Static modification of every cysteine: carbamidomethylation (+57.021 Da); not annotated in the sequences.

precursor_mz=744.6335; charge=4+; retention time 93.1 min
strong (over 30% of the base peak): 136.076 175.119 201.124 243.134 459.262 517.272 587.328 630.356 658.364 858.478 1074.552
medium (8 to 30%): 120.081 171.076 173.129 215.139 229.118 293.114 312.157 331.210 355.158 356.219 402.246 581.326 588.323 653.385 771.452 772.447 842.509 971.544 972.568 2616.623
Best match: LELPTVSDGVDLGSLYELSESLAQQGVR (90%)
Mass error: -2.9 ppm
Intensity explained: 70%
Cleavages seen: 11 of 27
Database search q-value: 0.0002
Stretches of unproven order: L1-E2, P4-V6, S7-L18, S19-E20, G26-V27
Fragment ions: 136.076 (Imm-Y), 173.129 (internal TV-CO), 175.119 (y_1), 201.124 (internal TV), 215.139 (a_2), 229.118 (internal DL), 243.134 (b_2), 293.114 (internal YE), 331.210 (y_3), 356.219 (b_3), 459.262 (y_4), 587.328 (y_5), 588.323 (y_5 M+1), 653.385 (b_6), 658.364 (y_6), 771.452 (y_7), 858.478 (y_8), 1074.552 (y_10)

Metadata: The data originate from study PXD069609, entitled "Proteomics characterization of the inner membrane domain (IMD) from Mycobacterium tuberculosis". Sample: Mycobacterium tuberculosis TBR27. The sample: material: inner membrane domain fraction; medium: Middlebrook 7H9 with OADC. Proteins were cut into peptides with trypsin. These spectra were measured on Q Exactive.